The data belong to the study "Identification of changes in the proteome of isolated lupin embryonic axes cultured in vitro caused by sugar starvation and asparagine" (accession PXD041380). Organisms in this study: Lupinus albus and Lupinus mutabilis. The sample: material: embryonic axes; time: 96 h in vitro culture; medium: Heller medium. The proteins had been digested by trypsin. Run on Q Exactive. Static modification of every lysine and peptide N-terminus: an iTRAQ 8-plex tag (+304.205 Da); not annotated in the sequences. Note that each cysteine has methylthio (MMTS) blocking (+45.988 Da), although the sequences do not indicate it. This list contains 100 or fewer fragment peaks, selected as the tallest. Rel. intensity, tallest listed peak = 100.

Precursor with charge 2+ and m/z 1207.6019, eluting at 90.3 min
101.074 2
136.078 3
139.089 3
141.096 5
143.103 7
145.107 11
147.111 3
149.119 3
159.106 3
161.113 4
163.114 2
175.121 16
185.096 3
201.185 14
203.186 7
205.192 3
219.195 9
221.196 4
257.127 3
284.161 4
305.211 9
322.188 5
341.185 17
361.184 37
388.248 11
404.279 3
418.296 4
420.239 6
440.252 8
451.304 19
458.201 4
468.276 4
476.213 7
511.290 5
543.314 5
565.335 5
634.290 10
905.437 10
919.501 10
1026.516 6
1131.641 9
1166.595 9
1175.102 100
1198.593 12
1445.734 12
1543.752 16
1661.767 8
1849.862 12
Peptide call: M(+15.99)ISTSEEIAQVGTISAN(+0.98)GER
Certainty: fairly confident, 90%
Calculated monoisotopic mass: 2413.1949 Da
Mass error: -2.4 ppm
Explained intensity: 24%
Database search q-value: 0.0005
Labelled peaks:
y(1)+: 175.121
y(3)+: 361.184
y(4)-H2O+: 458.201
y(4)+: 476.213
b(2)+: 565.335
y(6)+: 634.290
y(9)+: 905.437
p-H2O++: 1198.593
y(14)+: 1445.734